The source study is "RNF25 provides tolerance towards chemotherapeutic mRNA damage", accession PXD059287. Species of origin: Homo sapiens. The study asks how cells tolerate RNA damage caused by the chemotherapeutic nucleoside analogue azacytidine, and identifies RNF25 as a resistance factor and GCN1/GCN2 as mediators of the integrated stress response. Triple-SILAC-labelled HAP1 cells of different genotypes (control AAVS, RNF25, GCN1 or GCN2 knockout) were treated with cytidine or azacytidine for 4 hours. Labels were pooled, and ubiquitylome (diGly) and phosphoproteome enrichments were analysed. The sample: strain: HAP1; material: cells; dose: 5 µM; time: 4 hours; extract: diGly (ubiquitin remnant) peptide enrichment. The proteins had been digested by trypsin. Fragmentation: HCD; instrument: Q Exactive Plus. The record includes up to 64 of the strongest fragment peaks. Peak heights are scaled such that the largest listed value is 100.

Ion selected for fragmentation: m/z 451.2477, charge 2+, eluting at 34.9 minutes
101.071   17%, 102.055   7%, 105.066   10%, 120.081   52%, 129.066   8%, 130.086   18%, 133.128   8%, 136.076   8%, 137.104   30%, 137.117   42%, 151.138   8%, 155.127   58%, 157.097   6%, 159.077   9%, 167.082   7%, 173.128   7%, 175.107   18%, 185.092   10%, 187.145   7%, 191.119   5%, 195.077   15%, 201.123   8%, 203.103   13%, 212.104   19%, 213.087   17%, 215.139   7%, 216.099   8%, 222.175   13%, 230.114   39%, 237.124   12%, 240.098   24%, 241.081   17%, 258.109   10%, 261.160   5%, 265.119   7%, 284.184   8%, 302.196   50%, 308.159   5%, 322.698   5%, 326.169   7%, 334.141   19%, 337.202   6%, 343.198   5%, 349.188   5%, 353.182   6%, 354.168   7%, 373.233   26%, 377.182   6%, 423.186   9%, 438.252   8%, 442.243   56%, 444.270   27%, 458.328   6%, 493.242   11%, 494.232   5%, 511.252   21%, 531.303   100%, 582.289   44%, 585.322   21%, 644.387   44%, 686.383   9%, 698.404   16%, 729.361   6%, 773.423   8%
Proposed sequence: QEISAAFK[Label:13C(6)15N(2)] [secure, 99%]
Mods: a heavy SILAC label on K8 | Chemical formula: C34[13C]6H64N8[15N]2O13 | Explained intensity: 65% | Taxon: Homo sapiens | Precursor neutral mass: 900.481 Da
Matched peaks: 101.071 a1, 102.055 E immonium, 120.081 F immonium, 137.117 y1-18, 155.127 y1, 159.077 internal SA, 173.128 internal IS-28, 201.123 internal IS, 230.114 a2, 240.098 b2-18, 241.081 b2-17, 258.109 b2, 284.184 y2-18, 302.196 y2, 322.698 y6(2+), 343.198 a3, 353.182 b3-18, 354.168 b3-17, 373.233 y3, 377.182 internal SAAF, 442.243 p-18(2+), 444.270 y4, 511.252 b5-18, 531.303 y5, 582.289 b6-18, 644.387 y6, 729.361 b7-18, 773.423 y7